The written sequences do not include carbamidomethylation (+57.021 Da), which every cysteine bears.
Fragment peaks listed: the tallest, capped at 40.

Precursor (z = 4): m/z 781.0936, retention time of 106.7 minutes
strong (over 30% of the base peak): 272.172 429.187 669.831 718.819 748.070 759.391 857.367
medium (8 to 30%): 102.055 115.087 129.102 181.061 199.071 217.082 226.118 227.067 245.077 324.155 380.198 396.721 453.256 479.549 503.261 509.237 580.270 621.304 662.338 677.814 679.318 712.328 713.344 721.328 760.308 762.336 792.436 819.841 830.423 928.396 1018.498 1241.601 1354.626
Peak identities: 272.172: y2 +PR, 760.308: y6, 857.367: y7 +P, 429.187: y7++, 928.396: y8 +A, 718.819: y13++, 479.549: y13+++, 762.336: y14++ +S, 819.841: y15++ +D, 245.077: b2 +ED, 1354.626: b13, 677.814: b13++, 662.338: y6-H3PO4, 759.391: y7-H3PO4, 380.198: y7-H3PO4++, 830.423: y8-H3PO4, 1241.601: y12-H3PO4, 621.304: y12-H3PO4++, 669.831: y13-H3PO4++, 713.344: y14-H3PO4++, 227.067: b2-H2O, 679.318: b6-H2O, 1018.498: b9-H2O, 102.055: a1, 217.082: a2, 226.118: int PQ, 324.155: int PPE, 453.256: int PQAR, 509.237: int PPEGQ, 580.270: int PPEGQA
Suggested sequence: EDPQARPLEGSSSEDSPPEGQAPPSHS(ph)PR
Conf.: fair
Also possible: EDPQARPLEGSSSEDSPPEGQAPPS(ph)HSPR (speculative)
Precursor neutral mass: 3120.345 Da

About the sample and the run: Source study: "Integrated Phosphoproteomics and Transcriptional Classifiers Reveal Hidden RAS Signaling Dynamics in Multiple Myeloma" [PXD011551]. Sample: Homo sapiens. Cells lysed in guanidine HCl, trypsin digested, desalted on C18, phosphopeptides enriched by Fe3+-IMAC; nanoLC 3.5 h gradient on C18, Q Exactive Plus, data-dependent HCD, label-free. Sample conditions: health: multiple myeloma; strain: AMO-1; extract: phosphopeptide enrichment (Fe3+-IMAC). Peptides were produced with trypsin as the protease. Spectra from Q Exactive Plus, fragmentation method HCD.